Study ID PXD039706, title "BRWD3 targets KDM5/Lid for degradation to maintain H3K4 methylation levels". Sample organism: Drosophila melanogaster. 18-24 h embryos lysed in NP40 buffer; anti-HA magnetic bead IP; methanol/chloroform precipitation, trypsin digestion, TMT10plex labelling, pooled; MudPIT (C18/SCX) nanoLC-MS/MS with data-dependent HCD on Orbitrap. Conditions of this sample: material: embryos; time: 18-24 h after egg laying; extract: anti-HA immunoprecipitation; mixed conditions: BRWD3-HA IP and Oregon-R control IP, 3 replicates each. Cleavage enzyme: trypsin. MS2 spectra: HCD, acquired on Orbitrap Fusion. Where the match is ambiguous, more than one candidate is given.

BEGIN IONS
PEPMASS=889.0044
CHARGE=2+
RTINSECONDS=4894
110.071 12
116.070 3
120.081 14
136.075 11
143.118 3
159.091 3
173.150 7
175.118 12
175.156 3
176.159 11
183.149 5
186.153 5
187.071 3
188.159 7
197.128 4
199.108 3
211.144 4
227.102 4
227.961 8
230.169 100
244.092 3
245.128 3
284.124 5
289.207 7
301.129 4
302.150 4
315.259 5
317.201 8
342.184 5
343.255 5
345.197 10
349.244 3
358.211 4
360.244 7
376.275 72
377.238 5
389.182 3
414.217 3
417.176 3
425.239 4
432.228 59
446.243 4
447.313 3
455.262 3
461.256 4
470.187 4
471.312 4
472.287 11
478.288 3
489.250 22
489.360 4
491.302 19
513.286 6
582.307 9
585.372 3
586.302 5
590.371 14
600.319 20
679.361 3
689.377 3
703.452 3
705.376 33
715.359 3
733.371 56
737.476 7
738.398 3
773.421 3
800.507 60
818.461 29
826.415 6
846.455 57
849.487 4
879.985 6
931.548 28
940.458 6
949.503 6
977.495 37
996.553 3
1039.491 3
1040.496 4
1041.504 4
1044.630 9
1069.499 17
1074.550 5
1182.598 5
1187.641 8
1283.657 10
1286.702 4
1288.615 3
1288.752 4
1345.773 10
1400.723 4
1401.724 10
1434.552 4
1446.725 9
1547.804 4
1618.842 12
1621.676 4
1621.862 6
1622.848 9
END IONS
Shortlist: {"(+229.16)-SDGPFIMPIVDK(+229.16)": "99%"}
Modifications: a TMT 6/10/11-plex tag on the N-terminus and a TMT 6/10/11-plex tag on K12; Chemical formula: C76[13C]8H135N15[15N]2O22S; Monoisotopic mass: 1775.9897 Da; Precursor mass error: +2.5 ppm; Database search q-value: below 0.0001; Residues whose order the peaks leave open: none
Peaks accounted for:
| m/z | ion |
|---|---|
| 120.081 | imm F |
| 183.149 | internal-PI-CO |
| 211.144 | internal-PI |
| 230.169 | tag ion |
| 245.128 | internal-PF |
| 289.207 | a1+ |
| 302.150 | internal-GPF |
| 317.201 | b1+ |
| 342.184 | internal-IMP |
| 358.211 | internal-PFI |
| 376.275 | y1+ |
| 414.217 | b2-H2O+ |
| 417.176 | internal-DGPF |
| 425.239 | internal-PIVD |
| 432.228 | b2+ |
| 461.256 | a3+ |
| 489.250 | b3+ |
| 491.302 | y2+ |
| 586.302 | b4+ |
| 590.371 | y3+ |
| 703.452 | y4+ |
| 705.376 | a5+ |
| 715.359 | b5-H2O+ |
| 733.371 | b5+ |
| 800.507 | y5+ |
| 818.461 | a6+ |
| 846.455 | b6+ |
| 931.548 | y6+ |
| 949.503 | a7+ |
| 977.495 | b7+ |
| 1044.630 | y7+ |
| 1074.550 | b8+ |
| 1187.641 | b9+ |
| 1286.702 | b10+ |
| 1288.752 | y9+ |
| 1345.773 | y10+ |
| 1401.724 | b11+ |